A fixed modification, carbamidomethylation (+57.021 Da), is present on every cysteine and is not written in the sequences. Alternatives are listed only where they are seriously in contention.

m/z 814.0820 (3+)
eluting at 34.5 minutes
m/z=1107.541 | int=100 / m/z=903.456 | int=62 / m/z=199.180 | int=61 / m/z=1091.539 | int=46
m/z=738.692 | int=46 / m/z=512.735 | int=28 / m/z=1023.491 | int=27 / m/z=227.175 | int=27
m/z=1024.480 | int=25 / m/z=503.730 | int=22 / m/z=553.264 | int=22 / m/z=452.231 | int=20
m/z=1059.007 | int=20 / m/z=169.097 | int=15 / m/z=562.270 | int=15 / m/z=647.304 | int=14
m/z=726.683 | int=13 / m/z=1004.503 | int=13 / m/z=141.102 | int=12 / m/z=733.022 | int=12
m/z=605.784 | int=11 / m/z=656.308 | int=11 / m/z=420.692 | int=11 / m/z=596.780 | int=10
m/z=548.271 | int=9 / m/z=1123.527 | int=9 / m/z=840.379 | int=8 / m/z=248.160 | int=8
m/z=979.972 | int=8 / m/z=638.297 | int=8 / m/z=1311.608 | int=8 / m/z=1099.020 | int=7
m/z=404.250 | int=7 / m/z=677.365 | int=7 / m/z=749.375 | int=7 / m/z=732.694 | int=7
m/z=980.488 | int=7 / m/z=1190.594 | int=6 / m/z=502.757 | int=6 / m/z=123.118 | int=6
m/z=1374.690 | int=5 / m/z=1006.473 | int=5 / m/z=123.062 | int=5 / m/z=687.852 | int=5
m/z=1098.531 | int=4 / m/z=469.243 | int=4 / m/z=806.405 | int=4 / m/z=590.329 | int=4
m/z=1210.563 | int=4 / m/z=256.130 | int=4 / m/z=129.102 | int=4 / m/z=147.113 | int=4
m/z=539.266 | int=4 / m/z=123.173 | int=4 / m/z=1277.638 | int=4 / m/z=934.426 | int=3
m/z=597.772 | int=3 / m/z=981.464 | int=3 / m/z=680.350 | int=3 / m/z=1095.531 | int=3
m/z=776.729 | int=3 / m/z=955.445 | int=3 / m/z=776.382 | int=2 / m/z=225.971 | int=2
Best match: ILPASGRPNCPSVSTPESWGVTK
Certainty: secure, 99%
Modifications: only the fixed ones
Monoisotopic mass: 2439.2216 Da
Mass error: +1.0 ppm
Share of listed intensity explained: 65%
Peptide ends: one end was not made by the enzyme
Residues whose order the peaks leave open: G6-C10, G20-V21
Assignments:
y1: 147.113
y2: 248.160
y4: 404.250
y5: 590.329
y6: 677.365
y7: 806.405
y8: 903.456
y8++: 452.231
y9: 1004.503
y9++: 502.757
y10: 1091.539
y11: 1190.594
y12: 1277.638
y13: 1374.690
y13++: 687.852
y18++: 979.972
y19++: 1023.491
y20++: 1059.007
y21++: 1107.541
y21+++: 738.692
y22+++: 776.382
b2: 227.175
y1-H2O: 129.102
y21-H2O++: 1098.531
y21-NH3++: 1099.020
a2: 199.180
int. PA-CO: 141.102
int. PA: 169.097
int. PAS: 256.130
int. PESWGV: 656.308

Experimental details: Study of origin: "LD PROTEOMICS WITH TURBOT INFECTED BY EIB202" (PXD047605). Organism: Scophthalmus maximus. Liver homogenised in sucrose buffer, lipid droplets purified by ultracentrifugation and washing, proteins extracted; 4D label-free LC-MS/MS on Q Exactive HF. Experimental condition: material: liver lipid droplets; time: 48 hours post-injection; treatment: PBS injection (control). Proteolytic enzyme: trypsin. Spectra from Q Exactive HF, fragmentation method HCD.